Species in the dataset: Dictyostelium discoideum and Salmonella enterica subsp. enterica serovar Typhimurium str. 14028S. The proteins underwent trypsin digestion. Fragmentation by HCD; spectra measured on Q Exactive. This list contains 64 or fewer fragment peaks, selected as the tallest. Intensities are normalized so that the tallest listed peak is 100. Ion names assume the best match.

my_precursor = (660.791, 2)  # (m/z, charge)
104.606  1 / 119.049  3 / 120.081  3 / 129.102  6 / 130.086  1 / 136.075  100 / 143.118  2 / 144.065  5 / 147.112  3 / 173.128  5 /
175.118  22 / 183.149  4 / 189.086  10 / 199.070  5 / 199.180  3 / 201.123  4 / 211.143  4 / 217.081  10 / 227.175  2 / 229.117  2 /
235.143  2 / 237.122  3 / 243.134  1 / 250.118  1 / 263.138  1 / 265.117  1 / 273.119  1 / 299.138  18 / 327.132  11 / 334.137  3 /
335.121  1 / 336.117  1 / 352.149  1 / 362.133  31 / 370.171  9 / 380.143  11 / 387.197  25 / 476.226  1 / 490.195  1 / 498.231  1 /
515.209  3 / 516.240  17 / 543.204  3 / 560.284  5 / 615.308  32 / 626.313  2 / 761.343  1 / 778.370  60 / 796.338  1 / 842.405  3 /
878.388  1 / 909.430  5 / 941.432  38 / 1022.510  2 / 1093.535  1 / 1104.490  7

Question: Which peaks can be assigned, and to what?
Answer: 175.118 (y1); 387.197 (y3); 516.240 (y4); 615.308 (y5); 778.370 (y6); 941.432 (y7); 1104.490 (y8); 217.081 (b2); 380.143 (b3); 543.204 (b4); 273.119 (y2-NH3); 370.171 (y3-NH3); 498.231 (y4-H2O); 761.343 (y6-NH3); 199.070 (b2-H2O); 362.133 (b3-H2O); 189.086 (a2); 352.149 (a3); 515.209 (a4); 201.123 (int VE-CO); 229.117 (int VE); 235.143 (int YV-CO); 237.122 (int TY-CO); 263.138 (int YV); 265.117 (int TY); 299.138 (int YY-CO); 327.132 (int YY); 490.195 (int YYY); 136.075 (imm. Y)

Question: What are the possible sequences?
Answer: DTYYYVEPDR
Probability correct: 0.99
Competing matches: n/a

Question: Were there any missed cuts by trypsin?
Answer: Missed cleavages: none.

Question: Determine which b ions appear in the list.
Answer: b2, b3 and b4.

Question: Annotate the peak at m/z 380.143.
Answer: m/z 380.143 is identified as b3, representing the first 3 residues (DTY), charge 1+.

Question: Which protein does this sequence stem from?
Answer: Actin-binding protein F (abpF, Q54ET6, Dictyostelium discoideum), residues 345 to 354.